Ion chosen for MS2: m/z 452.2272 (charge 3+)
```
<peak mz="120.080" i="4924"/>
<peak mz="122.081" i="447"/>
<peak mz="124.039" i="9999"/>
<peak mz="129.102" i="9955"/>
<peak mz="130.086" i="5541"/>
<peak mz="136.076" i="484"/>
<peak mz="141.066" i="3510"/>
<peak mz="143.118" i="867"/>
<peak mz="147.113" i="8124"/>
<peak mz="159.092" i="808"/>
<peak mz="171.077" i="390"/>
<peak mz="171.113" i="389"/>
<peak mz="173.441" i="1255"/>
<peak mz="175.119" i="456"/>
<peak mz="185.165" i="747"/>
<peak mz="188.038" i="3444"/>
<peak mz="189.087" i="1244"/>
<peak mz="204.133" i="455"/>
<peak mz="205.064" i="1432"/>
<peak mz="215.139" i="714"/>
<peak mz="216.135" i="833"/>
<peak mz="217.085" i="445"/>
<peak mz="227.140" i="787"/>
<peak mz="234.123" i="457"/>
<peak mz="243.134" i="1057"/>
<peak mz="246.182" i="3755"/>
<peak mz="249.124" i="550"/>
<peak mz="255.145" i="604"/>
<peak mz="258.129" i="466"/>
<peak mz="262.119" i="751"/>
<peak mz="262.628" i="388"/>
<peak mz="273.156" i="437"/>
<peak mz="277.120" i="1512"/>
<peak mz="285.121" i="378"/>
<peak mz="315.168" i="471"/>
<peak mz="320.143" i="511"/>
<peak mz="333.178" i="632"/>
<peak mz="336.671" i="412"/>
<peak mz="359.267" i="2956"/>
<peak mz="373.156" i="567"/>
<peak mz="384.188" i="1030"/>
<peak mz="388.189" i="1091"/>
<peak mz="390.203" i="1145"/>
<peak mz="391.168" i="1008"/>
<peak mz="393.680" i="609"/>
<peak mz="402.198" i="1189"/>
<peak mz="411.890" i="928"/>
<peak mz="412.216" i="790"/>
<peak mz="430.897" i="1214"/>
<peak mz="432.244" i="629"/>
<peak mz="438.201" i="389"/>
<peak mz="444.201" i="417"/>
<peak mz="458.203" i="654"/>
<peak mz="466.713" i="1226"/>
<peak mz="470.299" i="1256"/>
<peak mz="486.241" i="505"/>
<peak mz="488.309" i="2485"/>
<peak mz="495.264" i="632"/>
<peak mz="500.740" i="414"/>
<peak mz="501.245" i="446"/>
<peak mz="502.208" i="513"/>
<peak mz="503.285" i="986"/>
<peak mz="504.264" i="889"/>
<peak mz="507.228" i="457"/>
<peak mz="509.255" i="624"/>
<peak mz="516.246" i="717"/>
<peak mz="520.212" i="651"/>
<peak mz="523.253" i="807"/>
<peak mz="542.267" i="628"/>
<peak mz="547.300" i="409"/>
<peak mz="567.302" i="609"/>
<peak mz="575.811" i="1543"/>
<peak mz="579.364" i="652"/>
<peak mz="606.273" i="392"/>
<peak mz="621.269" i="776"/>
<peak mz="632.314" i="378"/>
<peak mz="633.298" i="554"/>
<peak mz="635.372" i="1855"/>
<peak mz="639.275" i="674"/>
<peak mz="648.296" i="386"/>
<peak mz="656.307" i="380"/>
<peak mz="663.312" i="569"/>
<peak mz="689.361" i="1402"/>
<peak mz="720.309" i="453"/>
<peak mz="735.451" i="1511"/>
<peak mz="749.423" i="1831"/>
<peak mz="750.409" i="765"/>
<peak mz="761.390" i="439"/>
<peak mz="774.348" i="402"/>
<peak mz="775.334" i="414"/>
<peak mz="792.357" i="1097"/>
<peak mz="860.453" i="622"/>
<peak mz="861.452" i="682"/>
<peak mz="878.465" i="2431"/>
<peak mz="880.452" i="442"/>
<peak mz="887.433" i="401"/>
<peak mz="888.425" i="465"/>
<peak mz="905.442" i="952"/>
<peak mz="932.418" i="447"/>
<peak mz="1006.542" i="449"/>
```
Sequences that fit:
1) GM(+15.99)GSKENFELVK (firm)
PTMs: oxidation on M2
Elemental formula: C58H95N15O20S
Precursor error: -0.1 ppm
Matched intensity: 49%
Cleavages seen: 9 of 11
Stretches of unproven order: G1-M2, S4-K5
Marked peaks: y1 at 147.11, y2 at 246.18, y3 at 359.27, y4 at 488.31, y5 at 635.37, y6 at 749.42, y7 at 878.47, y9++ at 547.30, y10++ at 575.81, b2 at 205.06, b7 at 720.31, y1-H2O at 129.10, y1-NH3 at 130.09, y4-H2O at 470.30, y7-H2O at 860.45, y10-NH3++ at 567.30, b2-CH4SO at 141.07, b4-CH4SO at 285.12, b9-CH4SO at 932.42, parent-CH4SO+++ at 430.90, internal GSK-H2O at 255.15, internal GSK at 273.16, internal FEL at 390.20, internal GSKE at 402.20, imm F at 120.08, y7-H2O isotope at 861.45

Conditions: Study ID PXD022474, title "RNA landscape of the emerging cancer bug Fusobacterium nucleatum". Biological source: Fusobacterium nucleatum subsp. nucleatum ATCC 23726. Sample details: strain: ATCC 23726. Proteolytic enzyme: trypsin. The spectra come from Orbitrap Fusion, and fragmentation was by HCD.